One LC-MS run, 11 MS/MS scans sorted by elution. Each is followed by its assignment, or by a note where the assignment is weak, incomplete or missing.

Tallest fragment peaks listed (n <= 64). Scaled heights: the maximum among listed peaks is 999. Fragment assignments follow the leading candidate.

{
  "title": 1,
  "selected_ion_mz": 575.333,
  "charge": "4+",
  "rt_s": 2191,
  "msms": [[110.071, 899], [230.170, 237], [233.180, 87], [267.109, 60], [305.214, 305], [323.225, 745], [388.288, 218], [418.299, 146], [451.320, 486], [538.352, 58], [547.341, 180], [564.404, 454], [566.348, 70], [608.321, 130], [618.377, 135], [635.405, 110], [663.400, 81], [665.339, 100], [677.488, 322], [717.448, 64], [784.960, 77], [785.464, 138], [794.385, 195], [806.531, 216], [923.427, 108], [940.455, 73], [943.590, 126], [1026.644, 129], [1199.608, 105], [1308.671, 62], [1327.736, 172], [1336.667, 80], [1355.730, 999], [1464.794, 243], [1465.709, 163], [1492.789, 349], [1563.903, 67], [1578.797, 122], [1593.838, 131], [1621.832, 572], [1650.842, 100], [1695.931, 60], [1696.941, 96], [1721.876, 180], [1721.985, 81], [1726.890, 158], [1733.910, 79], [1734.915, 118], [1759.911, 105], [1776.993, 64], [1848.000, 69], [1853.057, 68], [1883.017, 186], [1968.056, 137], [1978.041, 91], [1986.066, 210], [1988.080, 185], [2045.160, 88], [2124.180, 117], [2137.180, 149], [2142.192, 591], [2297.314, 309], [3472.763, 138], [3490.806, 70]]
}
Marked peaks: 451.320 = y1 +K(+304.21); 564.404 = y2 +L; 677.488 = y3 +I; 806.531 = y4 +E; 943.590 = y5 +H; 608.321 = b3 +(+304.21)-SSE; 665.339 = b4 +G; 794.385 = b5 +E; 923.427 = b6 +E; 1355.730 = b7 +K(+304.21); 1492.789 = b8 +H; 1621.832 = b9 +E; 1734.915 = b10 +I; 1848.000 = b11 +L; 1327.736 = a7; 1464.794 = a8; 1593.838 = a9; 267.109 = HE internal; 110.071 = immonium H; 305.214 = tag ion
Match: (+304.21)-SSEGEEK(+304.21)HEILK(+304.21)
Confidence in the match: 0.99
Modified residues: a TMTpro tag on the N-terminus, a TMTpro tag on K7 and a TMTpro tag on K12
Intensity explained: 49%
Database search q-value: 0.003
Specificity: one end was not made by the enzyme

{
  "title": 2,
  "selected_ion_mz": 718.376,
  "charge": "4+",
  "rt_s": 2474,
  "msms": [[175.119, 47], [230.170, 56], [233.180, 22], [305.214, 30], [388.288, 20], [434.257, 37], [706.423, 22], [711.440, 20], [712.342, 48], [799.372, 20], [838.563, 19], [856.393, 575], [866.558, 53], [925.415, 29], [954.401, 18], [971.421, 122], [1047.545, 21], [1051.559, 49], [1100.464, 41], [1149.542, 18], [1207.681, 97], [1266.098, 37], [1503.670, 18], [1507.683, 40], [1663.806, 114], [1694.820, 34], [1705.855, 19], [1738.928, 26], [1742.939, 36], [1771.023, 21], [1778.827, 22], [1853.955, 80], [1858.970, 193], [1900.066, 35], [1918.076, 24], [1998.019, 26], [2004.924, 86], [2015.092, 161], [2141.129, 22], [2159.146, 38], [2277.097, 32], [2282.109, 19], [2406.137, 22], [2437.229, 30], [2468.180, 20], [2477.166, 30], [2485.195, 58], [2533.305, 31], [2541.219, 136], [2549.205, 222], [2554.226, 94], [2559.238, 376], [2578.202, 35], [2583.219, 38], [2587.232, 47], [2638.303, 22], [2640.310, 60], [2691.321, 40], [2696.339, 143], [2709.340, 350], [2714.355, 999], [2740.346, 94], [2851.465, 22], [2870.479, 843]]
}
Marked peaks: 175.119 = y1 +R; 712.342 = y5; 799.372 = y6 +S; 856.393 = y7 +G; 971.421 = y8 +N(+0.98); 1100.464 = y9 +E; 1663.806 = y11 +MK(+304.21); 1778.827 = y12 +D; 2004.924 = y14 +PE; 2437.229 = y15 +K(+304.21); 434.257 = b1 +(+304.21)-E; 866.558 = b2 +K(+304.21); 1207.681 = b5 +PED; 1771.023 = b7 +MK(+304.21); 1900.066 = b8 +E; 2015.092 = b9 +N(+0.98); 2159.146 = b11 +GS; 2533.305 = b14 +PYN; 954.401 = y8-NH3; 2141.129 = b11-H2O; 838.563 = a2; 2870.479 = precursor; 305.214 = tag ion
Match: (+304.21)-EK(+304.21)PEDMK(+304.21)EN(+0.98)GSPYNYR
Confidence in the match: 0.99
Modified residues: a TMTpro tag on the N-terminus, a TMTpro tag on K2, a TMTpro tag on K7 and deamidation on N9
Intensity explained: 41%
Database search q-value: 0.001

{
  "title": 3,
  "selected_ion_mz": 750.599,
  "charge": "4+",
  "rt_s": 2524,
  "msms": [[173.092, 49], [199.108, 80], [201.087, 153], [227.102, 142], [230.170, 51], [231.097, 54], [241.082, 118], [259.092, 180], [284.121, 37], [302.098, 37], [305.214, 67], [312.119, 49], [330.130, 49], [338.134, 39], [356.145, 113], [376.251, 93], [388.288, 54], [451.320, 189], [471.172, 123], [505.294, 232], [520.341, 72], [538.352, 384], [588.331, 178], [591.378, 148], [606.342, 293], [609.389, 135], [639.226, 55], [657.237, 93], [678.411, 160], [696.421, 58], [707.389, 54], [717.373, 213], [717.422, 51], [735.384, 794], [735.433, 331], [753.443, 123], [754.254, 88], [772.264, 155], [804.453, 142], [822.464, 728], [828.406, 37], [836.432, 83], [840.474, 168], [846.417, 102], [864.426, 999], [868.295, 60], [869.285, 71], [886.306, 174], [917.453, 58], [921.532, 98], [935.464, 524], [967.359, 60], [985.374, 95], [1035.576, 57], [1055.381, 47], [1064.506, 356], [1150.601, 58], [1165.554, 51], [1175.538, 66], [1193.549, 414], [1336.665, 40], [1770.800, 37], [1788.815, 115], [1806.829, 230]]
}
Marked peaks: no assignments
Match: unassigned

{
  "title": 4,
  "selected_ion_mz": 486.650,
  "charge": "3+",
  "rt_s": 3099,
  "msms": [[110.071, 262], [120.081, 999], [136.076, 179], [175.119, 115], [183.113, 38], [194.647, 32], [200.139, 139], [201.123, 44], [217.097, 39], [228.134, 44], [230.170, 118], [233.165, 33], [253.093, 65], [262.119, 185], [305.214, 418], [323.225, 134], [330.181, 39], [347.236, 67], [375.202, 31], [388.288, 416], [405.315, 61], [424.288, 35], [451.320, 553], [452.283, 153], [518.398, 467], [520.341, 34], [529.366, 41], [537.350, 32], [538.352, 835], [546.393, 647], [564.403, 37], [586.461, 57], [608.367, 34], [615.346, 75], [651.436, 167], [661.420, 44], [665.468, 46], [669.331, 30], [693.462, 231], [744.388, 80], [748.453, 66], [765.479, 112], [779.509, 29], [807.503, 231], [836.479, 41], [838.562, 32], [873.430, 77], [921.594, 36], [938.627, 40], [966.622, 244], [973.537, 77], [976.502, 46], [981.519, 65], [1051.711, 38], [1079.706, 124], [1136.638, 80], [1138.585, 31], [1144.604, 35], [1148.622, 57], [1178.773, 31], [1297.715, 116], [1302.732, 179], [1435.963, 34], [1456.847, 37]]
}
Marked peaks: 451.320 = y1 +K(+304.21); 538.352 = y2 +S; 651.436 = y3 +L; 765.479 = y4 +N; 546.393 = b2 +K(+304.21)L; 693.462 = b3 +F; 347.236 = b3(2+); 807.503 = b4 +N; 520.341 = y2-H2O; 748.453 = y4-NH3; 529.366 = b2-NH3; 452.283 = b5-NH3(2+); 405.315 = a1; 518.398 = a2; 665.468 = a3; 779.509 = a4; 183.113 = LS-H2O internal; 200.139 = NL-CO internal; 201.123 = LS internal; 228.134 = NL internal; 262.119 = FN internal; 375.202 = LFN internal; 120.081 = immonium F; 305.214 = tag ion
Match: K(+304.21)LFNLSK(+304.21)
Confidence in the match: 0.65
Not ruled out: (+304.21)-KLFNLSK(+304.21) (confidence 0.15)

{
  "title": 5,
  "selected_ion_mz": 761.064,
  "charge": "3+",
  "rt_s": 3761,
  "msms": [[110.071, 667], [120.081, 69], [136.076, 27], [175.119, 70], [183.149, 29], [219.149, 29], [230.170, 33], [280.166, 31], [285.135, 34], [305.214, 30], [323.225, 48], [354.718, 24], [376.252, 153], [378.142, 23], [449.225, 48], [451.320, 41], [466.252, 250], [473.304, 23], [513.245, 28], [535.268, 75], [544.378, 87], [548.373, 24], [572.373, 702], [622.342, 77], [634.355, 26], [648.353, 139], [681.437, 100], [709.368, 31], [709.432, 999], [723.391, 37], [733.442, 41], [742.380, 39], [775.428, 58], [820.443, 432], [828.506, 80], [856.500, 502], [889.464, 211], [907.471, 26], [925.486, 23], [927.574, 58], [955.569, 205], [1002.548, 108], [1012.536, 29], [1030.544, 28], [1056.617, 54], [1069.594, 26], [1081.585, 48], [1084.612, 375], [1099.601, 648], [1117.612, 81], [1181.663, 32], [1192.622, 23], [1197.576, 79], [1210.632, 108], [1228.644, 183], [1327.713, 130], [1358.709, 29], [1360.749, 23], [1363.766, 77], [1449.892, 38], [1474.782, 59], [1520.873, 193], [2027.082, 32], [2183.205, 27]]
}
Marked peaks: 175.119 = y1 +R; 466.252 = y4 +PGH; 622.342 = y6 +GV; 723.391 = y7 +T; 820.443 = y8 +P; 1197.576 = y11 +PLS(+79.97); 376.252 = b1 +(+304.21)-A; 473.304 = b2 +P; 572.373 = b3 +V; 709.432 = b4 +H; 856.500 = b5 +F; 955.569 = b6 +V; 1084.612 = b7 +E; 1181.663 = b8 +P; 449.225 = y4-NH3; 889.464 = y9-H3PO4; 1002.548 = y10-H3PO4; 1099.601 = y11-H3PO4; 1228.644 = y12-H3PO4; 1327.713 = y13-H3PO4; 1474.782 = y14-H3PO4; 1363.766 = b10-H3PO4; 544.378 = a3; 681.437 = a4; 828.506 = a5; 927.574 = a6; 1056.617 = a7; 285.135 = HF internal; 378.142 = PLS(+79.97) internal; 513.245 = HFVE internal; 709.368 = PVHFVE internal; 110.071 = immonium H; 120.081 = immonium F; 305.214 = tag ion
Match: (+304.21)-APVHFVEPLS(+79.97)PTGVPGHR
Confidence in the match: 0.98
Modified residues: a TMTpro tag on the N-terminus and phosphorylation on S10
Intensity explained: 83%
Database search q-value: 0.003

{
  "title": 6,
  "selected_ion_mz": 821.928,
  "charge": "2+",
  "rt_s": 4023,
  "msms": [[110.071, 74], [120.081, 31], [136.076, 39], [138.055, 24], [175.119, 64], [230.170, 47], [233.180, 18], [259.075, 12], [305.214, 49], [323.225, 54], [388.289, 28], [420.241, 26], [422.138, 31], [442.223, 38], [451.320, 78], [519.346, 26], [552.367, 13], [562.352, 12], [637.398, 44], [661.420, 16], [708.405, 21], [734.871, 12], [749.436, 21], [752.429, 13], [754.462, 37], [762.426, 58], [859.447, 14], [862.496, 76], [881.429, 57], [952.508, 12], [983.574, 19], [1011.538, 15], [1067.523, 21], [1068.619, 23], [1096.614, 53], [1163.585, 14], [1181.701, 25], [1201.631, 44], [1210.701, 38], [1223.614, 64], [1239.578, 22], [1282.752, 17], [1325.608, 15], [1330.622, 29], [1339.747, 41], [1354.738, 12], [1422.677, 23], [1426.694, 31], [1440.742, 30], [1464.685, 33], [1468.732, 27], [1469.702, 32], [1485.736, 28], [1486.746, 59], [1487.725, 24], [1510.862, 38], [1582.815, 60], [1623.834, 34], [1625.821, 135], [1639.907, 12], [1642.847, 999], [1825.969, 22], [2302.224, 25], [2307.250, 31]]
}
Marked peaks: 175.119 = y1 +R; 762.426 = y6; 1201.631 = y10; 442.223 = b1 +(+304.21)-D(+21.98); 881.429 = b5; 1468.732 = b10; 859.447 = y7-H2O; 1440.742 = a10; 1642.847 = precursor; 120.081 = immonium F; 305.214 = tag ion
Match: (+304.21)-DLNPDVNVFQR and a sodium ion in place of a proton (+21.982 Da), position not fixed by the fragments
Confidence in the match: 0.25

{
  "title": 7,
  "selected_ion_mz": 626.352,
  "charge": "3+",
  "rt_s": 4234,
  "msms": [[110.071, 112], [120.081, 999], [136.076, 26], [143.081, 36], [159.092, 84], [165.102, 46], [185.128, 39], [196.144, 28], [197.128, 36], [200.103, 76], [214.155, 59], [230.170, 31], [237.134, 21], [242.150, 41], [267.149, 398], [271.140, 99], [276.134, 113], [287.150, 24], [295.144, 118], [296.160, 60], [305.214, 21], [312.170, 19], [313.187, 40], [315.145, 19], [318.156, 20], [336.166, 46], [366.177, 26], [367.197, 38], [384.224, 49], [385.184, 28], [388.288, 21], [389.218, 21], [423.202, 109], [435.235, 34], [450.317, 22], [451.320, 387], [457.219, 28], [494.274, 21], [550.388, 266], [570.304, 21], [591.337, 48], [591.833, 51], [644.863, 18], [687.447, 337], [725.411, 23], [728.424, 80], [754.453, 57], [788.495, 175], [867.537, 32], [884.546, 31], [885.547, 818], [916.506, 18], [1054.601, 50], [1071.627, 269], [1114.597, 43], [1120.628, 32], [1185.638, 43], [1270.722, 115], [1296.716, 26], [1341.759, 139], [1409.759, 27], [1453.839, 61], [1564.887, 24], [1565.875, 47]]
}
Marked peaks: 451.320 = y1 +K(+304.21); 550.388 = y2 +V; 687.447 = y3 +H; 788.495 = y4 +T; 885.547 = y5 +P; 1071.627 = y6 +W; 1270.722 = y8 +AQ; 1341.759 = y9 +A; 295.144 = b2 +FF; 423.202 = b3 +Q; 867.537 = y5-H2O; 1054.601 = y6-NH3; 591.337 = y7-H2O(2+); 591.833 = y7-NH3(2+); 1564.887 = y11-H2O; 1565.875 = y11-NH3; 267.149 = a2; 143.081 = AA internal; 185.128 = LA internal; 200.103 = AQ internal; 214.155 = QL-CO internal; 237.134 = HV internal; 242.150 = QL internal; 271.140 = AAQ internal; 276.134 = FQ internal; 287.150 = QW-CO internal; 313.187 = QLA internal; 315.145 = QW internal; 318.156 = PTH-H2O internal; 336.166 = PTH internal; 384.224 = QLAA internal; 385.184 = WPT internal; 389.218 = FQL internal; 435.235 = PTHV internal; 457.219 = AAQW internal; 110.071 = immonium H; 120.081 = immonium F; 159.092 = immonium W; 305.214 = tag ion
Match: FFQLAAQWPTHVK(+304.21)
Confidence in the match: 0.99
Modified residues: a TMTpro tag on K13
Intensity explained: 86%
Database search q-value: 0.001

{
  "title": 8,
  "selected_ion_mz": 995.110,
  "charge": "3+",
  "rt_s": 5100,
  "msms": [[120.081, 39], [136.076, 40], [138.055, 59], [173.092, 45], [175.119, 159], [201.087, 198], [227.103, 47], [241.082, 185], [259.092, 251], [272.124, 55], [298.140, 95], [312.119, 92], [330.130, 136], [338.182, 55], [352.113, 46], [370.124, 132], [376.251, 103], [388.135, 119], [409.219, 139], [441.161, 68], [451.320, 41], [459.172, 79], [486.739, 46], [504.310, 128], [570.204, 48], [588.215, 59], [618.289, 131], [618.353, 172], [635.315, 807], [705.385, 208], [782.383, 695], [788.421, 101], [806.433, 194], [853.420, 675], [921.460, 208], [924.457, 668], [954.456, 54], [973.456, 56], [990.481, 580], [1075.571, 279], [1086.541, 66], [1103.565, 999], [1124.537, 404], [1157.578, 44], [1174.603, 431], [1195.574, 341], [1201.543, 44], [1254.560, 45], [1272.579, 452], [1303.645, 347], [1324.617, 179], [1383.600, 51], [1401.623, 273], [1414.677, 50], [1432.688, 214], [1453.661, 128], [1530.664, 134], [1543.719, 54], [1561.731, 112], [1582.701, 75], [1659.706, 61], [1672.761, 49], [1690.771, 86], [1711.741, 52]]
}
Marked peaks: 175.119 = y1 +R; 338.182 = y2 +Y; 409.219 = y3 +A; 635.315 = y5 +PE; 782.383 = y6 +F; 853.420 = y7 +A; 924.457 = y8 +A; 1124.537 = y10 +EA; 1195.574 = y11 +A; 1324.617 = y12 +E; 1453.661 = y13 +E; 1582.701 = y14 +E; 1711.741 = y15 +E; 376.251 = b1 +(+304.21)-A; 504.310 = b2 +Q; 618.353 = b3 +N; 705.385 = b4 +S; 806.433 = b5 +T; 921.460 = b6 +D; 1201.543 = b8 +S(+79.97)L; 1272.579 = b9 +A; 1401.623 = b10 +E; 1530.664 = b11 +E; 1659.706 = b12 +E; 618.289 = y5-NH3; 788.421 = b5-H2O; 990.481 = b7-H3PO4; 1103.565 = b8-H3PO4; 1174.603 = b9-H3PO4; 1254.560 = b9-H2O; 1303.645 = b10-H3PO4; 1383.600 = b10-H2O; 1432.688 = b11-H3PO4; 1561.731 = b12-H3PO4; 1690.771 = b13-H3PO4; 173.092 = AE-CO internal; 201.087 = AE internal; 227.103 = PE internal; 241.082 = EE-H2O internal; 259.092 = EE internal; 272.124 = AEA internal; 298.140 = PEA internal; 312.119 = AEE-H2O internal; 330.130 = AEE internal; 370.124 = EEE-H2O internal; 388.135 = EEE internal; 459.172 = AEEE internal; 120.081 = immonium F; 136.076 = immonium Y
Match: (+304.21)-AQNSTDS(+79.97)LAEEEEAEAAAFPEAYR
Confidence in the match: 0.99
Modified residues: a TMTpro tag on the N-terminus and phosphorylation on S7
Intensity explained: 91%
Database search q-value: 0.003

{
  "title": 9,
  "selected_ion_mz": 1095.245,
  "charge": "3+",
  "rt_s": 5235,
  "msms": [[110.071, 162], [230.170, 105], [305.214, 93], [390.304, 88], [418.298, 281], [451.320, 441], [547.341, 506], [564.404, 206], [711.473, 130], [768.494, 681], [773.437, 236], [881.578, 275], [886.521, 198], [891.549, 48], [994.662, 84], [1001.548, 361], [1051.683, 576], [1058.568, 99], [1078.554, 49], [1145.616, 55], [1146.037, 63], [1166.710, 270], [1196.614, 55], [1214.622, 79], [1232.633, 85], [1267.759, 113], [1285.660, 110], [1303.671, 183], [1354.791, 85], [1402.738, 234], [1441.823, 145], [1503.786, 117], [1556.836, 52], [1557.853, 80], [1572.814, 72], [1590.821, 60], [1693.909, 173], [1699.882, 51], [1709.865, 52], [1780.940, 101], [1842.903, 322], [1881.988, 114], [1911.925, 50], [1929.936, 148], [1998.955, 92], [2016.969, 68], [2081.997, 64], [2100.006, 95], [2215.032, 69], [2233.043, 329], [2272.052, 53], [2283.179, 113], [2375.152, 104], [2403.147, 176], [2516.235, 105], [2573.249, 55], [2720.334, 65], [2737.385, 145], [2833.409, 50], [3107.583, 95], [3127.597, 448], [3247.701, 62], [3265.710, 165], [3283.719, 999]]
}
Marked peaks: 451.320 = y1 +K(+304.21); 564.404 = y2 +I; 711.473 = y3 +F; 768.494 = y4 +G; 881.578 = y5 +I; 994.662 = y6 +L; 1051.683 = y7 +G; 1166.710 = y8 +N(+0.98); 1267.759 = y9 +T; 1354.791 = y10 +S; 1441.823 = y11 +S; 1556.836 = y12 +D; 1693.909 = y13 +H; 1780.940 = y14 +S; 1881.988 = y15 +T; 2283.179 = y20; 2737.385 = y24; 418.298 = b1 +(+304.21)-I; 547.341 = b2 +E; 773.437 = b4 +PE; 886.521 = b5 +L; 1001.548 = b6 +D; 1058.568 = b7 +G; 1232.633 = b9 +SS; 1303.671 = b10 +A; 1402.738 = b11 +V; 1503.786 = b12 +T; 1590.821 = b13 +S; 1842.903 = b15 +HD; 1929.936 = b16 +S; 2016.969 = b17 +S; 2233.043 = b19 +TN(+0.98); 2403.147 = b21 +GL; 2516.235 = b22 +I; 2573.249 = b23 +G; 2720.334 = b24 +F; 2833.409 = b25 +I; 1214.622 = b9-H2O; 1285.660 = b10-H2O; 1572.814 = b13-H2O; 1709.865 = b14-H2O; 1911.925 = b16-H2O; 1998.955 = b17-H2O; 2100.006 = b18-H2O; 2215.032 = b19-H2O; 2272.052 = b20-H2O; 390.304 = a1; 2375.152 = a21; 3283.719 = precursor; 110.071 = immonium H; 305.214 = tag ion; 1557.853 = y12 13C
Match: (+304.21)-IEPELDGSSAVTSHDSSTN(+0.98)GLIGFIK(+304.21)
Confidence in the match: 0.99
Modified residues: a TMTpro tag on the N-terminus, deamidation on N19 and a TMTpro tag on K26
Intensity explained: 88%
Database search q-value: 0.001

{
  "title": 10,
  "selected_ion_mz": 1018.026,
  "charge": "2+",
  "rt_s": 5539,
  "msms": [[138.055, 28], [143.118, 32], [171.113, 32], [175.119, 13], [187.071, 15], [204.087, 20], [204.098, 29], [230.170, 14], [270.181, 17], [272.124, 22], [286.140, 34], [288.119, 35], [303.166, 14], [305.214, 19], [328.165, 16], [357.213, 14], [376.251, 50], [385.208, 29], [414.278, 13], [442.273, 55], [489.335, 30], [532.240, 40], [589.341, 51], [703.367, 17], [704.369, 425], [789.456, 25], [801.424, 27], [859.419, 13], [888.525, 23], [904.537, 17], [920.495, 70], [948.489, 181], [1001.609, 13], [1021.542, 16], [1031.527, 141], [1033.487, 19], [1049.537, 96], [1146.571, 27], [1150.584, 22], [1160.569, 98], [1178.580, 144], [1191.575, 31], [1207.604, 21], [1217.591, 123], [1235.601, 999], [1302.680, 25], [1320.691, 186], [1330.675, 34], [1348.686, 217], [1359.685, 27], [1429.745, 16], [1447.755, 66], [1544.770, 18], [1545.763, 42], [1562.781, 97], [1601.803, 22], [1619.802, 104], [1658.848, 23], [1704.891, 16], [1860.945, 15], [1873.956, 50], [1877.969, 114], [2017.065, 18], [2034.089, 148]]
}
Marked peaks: 204.098 = y2 +AN; 303.166 = y3 +V; 442.273 = b1 +(+304.21)-H; 589.341 = b2 +F; 704.369 = b3 +D; 801.424 = b4 +P; 948.489 = b5 +F; 1049.537 = b6 +T; 1178.580 = b7 +E; 1235.601 = b8 +G; 1348.686 = b9 +I; 1447.755 = b10 +V; 1562.781 = b11 +D; 1619.802 = b12 +G; 187.071 = y2-NH3; 286.140 = y3-NH3; 1031.527 = b6-H2O; 1160.569 = b7-H2O; 1217.591 = b8-H2O; 1330.675 = b9-H2O; 1429.745 = b10-H2O; 1544.770 = b11-H2O; 1601.803 = b12-H2O; 414.278 = a1; 920.495 = a5; 1021.542 = a6; 1150.584 = a7; 1207.604 = a8; 1320.691 = a9; 143.118 = GI-CO internal; 171.113 = GI internal; 270.181 = GIV internal; 272.124 = VDG internal; 288.119 = TEG internal; 385.208 = GIVD internal; 532.240 = PFTEG internal; 305.214 = tag ion
Match: (+304.21)-HFDPFTEGIVDGIVAN
Confidence in the match: 0.99
Modified residues: a TMTpro tag on the N-terminus
Intensity explained: 81%
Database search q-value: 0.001
Specificity: one end was not made by the enzyme

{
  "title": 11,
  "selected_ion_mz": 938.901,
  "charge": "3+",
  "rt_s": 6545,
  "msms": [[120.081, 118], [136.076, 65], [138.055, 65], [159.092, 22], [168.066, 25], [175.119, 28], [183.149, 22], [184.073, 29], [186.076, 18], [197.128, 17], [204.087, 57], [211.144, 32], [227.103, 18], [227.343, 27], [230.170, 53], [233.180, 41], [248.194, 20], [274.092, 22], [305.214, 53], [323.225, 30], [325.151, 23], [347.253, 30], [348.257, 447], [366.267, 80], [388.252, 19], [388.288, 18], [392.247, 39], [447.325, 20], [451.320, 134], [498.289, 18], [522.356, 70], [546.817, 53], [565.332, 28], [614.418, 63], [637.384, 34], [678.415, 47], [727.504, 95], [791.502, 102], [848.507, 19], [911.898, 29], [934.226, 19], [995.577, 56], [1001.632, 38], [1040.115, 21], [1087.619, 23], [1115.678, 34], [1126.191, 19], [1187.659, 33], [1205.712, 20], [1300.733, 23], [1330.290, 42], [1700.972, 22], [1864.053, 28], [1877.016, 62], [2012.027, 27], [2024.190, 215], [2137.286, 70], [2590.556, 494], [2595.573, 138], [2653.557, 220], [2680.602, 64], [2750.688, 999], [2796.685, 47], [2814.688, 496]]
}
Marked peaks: 451.320 = y1 +K(+304.21); 522.356 = y2 +A; 1187.659 = y9; 1300.733 = y10 +I; 1700.972 = y14; 2024.190 = y17 +PLI; 2137.286 = y18 +L; 565.332 = b2 +(+304.21)-M(+15.99)L; 678.415 = b3 +I; 791.502 = b4 +L; 1001.632 = b6 +PL; 614.418 = b3-CH4SO; 727.504 = b4-CH4SO; 2814.688 = precursor; 305.214 = tag ion
Match: (+304.21)-M(+15.99)LILPLIISSLITGLSGLDAK(+304.21), carrying a sodium ion in place of a proton (+21.982 Da) at an undetermined site
Confidence in the match: 0.40

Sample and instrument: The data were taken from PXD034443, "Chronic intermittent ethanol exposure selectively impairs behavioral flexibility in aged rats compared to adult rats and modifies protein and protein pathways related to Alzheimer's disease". The biological source of the sample is Rattus norvegicus. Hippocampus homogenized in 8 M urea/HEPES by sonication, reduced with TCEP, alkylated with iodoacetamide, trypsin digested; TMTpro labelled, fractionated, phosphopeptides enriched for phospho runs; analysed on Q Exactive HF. Sample details: material: hippocampus; time: young adult (8 weeks old at start); tmt mix: ethanol gavage and water gavage rats; fraction: 21. enzyme=trypsin. Source instrument: Q Exactive HF.